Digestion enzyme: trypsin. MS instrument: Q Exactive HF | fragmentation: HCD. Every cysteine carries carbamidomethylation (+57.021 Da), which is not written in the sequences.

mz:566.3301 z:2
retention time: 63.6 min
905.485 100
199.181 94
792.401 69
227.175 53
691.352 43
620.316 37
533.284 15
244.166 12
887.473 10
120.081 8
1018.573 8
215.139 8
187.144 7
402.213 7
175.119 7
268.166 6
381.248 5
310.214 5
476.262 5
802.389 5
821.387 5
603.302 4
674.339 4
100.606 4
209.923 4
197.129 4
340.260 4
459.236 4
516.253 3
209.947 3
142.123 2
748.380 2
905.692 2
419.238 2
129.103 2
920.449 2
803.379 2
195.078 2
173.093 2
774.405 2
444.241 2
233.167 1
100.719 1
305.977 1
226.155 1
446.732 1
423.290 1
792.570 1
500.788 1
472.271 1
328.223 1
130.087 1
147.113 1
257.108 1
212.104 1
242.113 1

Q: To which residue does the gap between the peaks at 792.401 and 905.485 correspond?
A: With a residue mass of 113.084, leucine or isoleucine (L/I) matches the gap of 113.084.

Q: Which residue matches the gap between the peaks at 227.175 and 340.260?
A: gap=113.085; residue=leucine or isoleucine (L/I); residue mass=113.084

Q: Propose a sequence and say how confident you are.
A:
* IILTASGGPFR [high, 99%]

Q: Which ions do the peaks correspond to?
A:
905.485,y9
199.181,a2
792.401,y8
227.175,b2
691.352,y7
620.316,y6
533.284,y5
887.473,y9-H2O
120.081,imm F
1018.573,y10
215.139,int(LT)
187.144,int(LT-CO)
402.213,y3-NH3
175.119,y1
310.214,int(ILT-H2O)
476.262,y4
197.129,int(LT-H2O)
340.260,b3
459.236,y4-NH3
516.253,y5-NH3
419.238,y3
173.093,int(TA)
444.241,y9-H2O²⁺
500.788,y10-H2O²⁺
328.223,int(ILT)
212.104,int(GGP)

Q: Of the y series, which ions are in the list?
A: y1, y3, y4, y5, y6, y7, y8, y9 and y10.